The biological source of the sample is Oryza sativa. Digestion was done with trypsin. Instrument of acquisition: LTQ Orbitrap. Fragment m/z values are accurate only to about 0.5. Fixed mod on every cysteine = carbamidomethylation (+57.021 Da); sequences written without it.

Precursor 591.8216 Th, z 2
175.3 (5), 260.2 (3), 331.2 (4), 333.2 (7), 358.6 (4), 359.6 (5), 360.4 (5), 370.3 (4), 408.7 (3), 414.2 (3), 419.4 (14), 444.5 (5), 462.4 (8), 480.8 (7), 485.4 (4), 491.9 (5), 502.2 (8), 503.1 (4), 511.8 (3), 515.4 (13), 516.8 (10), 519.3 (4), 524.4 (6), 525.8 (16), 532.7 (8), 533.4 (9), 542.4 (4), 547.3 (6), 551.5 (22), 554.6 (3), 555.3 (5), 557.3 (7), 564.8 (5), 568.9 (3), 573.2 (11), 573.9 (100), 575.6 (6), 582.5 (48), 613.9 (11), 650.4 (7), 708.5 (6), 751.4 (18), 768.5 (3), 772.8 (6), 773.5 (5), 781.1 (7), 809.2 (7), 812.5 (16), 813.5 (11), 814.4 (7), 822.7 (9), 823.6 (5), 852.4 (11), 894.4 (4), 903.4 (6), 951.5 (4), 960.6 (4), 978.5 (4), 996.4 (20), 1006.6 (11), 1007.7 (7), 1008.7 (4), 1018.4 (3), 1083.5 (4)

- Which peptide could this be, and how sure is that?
  VSGSTTVYQLK [99%]

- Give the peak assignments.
  260.2 is y2; 331.2 is b4; 370.3 is y3-18; 414.2 is b5-18; 515.4 is b6-18; 533.4 is b6 or y4-18; 551.5 is y4; 582.5 is precursor-18^2; 650.4 is y5; 751.4 is y6; 852.4 is y7; 978.5 is y9-18; 996.4 is y9; 1018.4 is b10-18; 1083.5 is y10